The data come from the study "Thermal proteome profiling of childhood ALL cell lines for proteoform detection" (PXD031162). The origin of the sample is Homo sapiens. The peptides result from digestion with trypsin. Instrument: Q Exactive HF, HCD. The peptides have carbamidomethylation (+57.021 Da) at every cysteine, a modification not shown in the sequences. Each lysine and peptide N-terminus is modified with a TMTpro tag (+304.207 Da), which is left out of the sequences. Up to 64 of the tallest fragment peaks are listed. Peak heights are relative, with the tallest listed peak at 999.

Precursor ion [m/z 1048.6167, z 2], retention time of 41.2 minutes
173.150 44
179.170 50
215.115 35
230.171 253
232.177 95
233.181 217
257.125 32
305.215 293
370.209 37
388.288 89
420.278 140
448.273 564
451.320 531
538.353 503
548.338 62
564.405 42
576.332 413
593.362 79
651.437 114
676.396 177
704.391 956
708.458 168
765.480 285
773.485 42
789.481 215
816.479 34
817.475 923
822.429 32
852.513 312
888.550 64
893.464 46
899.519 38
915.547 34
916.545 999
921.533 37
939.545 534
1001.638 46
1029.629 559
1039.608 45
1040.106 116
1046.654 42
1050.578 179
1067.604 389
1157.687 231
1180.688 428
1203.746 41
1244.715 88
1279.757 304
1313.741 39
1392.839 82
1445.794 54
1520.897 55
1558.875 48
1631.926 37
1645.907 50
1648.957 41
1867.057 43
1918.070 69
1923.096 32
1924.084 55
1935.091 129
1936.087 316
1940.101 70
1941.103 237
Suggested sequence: E[Methyl]QQIVIQSSGGLSK (probable, 90%)
PTMs: methylation on E1
Elemental formula: C79[13C]14H160N20[15N]4O29
Monoisotopic mass: 2095.2134 Da
Precursor error: +2.6 ppm
Explained intensity: 83%
Measured neutral mass: 2095.219 Da
Order not shown by the fragments: none
Ion assignments:
ion	m/z
internal QQ	257.13
intact tag	305.22
internal QQI	370.21
a1	420.28
b1	448.27
y1	451.32
y2	538.35
a2	548.34
b2	576.33
y3	651.44
a3	676.40
b3	704.39
y4	708.46
y5	765.48
a4	789.48
b4	817.48
y6	852.51
a5	888.55
b5-NH3	899.52
b5	916.55
y7-H2O	921.53
y7	939.55
a6	1001.64
b6	1029.63
precursor-H2O++	1039.61
precursor-NH3++	1040.11
y8-NH3	1050.58
y8	1067.60
b7	1157.69
y9	1180.69
b8	1244.72
y10	1279.76
b9-H2O	1313.74
y11	1392.84
b11	1445.79
y12	1520.90
b12	1558.88
y13-NH3	1631.93
b13	1645.91
y13	1648.96